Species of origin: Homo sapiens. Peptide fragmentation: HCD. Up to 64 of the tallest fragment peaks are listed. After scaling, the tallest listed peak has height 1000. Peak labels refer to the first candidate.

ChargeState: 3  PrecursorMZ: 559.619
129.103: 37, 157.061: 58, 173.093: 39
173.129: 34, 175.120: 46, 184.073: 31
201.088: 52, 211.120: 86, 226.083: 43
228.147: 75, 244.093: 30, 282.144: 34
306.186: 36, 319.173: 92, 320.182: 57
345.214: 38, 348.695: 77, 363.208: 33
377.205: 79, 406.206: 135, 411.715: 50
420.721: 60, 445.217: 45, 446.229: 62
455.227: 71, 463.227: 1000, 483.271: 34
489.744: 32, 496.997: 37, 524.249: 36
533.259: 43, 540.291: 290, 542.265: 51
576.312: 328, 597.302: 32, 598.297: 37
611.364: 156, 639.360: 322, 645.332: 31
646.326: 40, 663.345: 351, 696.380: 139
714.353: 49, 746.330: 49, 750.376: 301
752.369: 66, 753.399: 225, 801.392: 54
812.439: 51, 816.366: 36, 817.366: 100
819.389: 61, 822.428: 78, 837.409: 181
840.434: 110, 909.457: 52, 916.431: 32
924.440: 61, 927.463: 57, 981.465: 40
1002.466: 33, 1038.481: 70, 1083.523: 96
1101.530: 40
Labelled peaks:
175.120	y1
211.120	b2-NH3
228.147	b2
319.173	y3
320.182	b7^2+
348.695	b8^2+
377.205	b9^2+
406.206	y4
411.715	b10-H2O^2+
420.721	b10^2+
445.217	y5-H2O
455.227	b11-H2O^2+
463.227	y5
483.271	b5
540.291	b6
542.265	b13-H2O^2+
576.312	y6
611.364	a7
639.360	b7
645.332	y7-H2O
663.345	y7
696.380	b8
750.376	y8
753.399	b9
812.439	a10
822.428	b10-H2O
837.409	y9
840.434	b10
909.457	b11-H2O
924.440	y10
927.463	b11
981.465	y11
1038.481	y12
1083.523	b13-H2O
1101.530	b13
Sequence: ARPSAGVGGSSSSLGSGSR
Match confidence: confident
Modifications: none
Bond coverage: 14 of 18
Protein's organism: Homo sapiens
Neutral mass: 1675.835 Da
Residues the ladder does not order: A1-R2, P3-A5, G17-S18